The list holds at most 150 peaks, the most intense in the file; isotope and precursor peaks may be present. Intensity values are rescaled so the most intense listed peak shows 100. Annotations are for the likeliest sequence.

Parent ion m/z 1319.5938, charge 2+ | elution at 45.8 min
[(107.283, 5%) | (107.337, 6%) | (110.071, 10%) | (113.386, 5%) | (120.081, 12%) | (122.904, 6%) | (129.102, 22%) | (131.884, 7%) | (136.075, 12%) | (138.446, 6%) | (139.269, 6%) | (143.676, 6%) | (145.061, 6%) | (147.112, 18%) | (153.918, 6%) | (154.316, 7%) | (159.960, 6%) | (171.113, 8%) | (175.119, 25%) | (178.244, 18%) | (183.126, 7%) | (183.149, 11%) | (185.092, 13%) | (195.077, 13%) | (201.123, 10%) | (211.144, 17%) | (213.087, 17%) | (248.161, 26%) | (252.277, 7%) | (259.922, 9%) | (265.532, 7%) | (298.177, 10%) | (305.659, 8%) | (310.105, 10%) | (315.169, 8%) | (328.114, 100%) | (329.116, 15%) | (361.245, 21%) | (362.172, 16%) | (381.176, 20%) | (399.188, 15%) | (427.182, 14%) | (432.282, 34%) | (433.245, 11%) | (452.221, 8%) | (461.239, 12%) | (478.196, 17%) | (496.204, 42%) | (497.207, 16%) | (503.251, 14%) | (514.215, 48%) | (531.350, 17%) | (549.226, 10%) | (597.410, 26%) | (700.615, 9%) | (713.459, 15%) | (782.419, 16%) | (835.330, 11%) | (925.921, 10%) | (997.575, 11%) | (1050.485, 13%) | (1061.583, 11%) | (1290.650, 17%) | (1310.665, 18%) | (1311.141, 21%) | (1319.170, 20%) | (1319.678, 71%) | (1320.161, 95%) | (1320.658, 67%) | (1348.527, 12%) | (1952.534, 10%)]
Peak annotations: 110.071 [immonium H]; 120.081 [immonium F]; 129.102 [y1-H2O]; 136.075 [immonium Y]; 147.112 [y1]; 171.113 [internal VA]; 183.149 [internal PL-CO]; 185.092 [a2]; 195.077 [b2-H2O]; 211.144 [internal PL]; 213.087 [b2]; 248.161 [y2]; 298.177 [internal SPL]; 310.105 [b3-H2O]; 328.114 [b3]; 329.116 [b3 isotope]; 361.245 [y3]; 399.188 [a4]; 427.182 [b4]; 432.282 [y4]; 461.239 [internal SPLY]; 496.204 [b5-H2O]; 497.207 [b5-H2O isotope]; 503.251 [internal PLYE]; 514.215 [b5]; 531.350 [y5]; 713.459 [y7-CH4SO]; 1061.583 [y9]; 1290.650 [y11]; 1348.527 [b12]
Shortlist:
#1 [Delta:H(2)C(2)]-EGDVSPLYEC[Carbamidomethyl]GDNDHFM[Oxidation]VVALTK, probability 85%
Modified residues: an acetaldehyde adduct on the N-terminus, carbamidomethylation on C10 and oxidation on M17 | Precursor mass error: +0.1 ppm | Intensity explained: 48% | Neutral mass: 2637.173 Da

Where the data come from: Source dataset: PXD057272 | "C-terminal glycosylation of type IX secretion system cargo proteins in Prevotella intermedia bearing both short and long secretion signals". The material is from Prevotella intermedia ATCC 25611 = DSM 20706. Sample details: strain: ATCC 25611; medium: brain-heart infusion and tryptic soy broth with hemin, vitamin K and cysteine; time: 24 h growth. Enzyme used for proteolysis: trypsin. Measured on Orbitrap Fusion Lumos.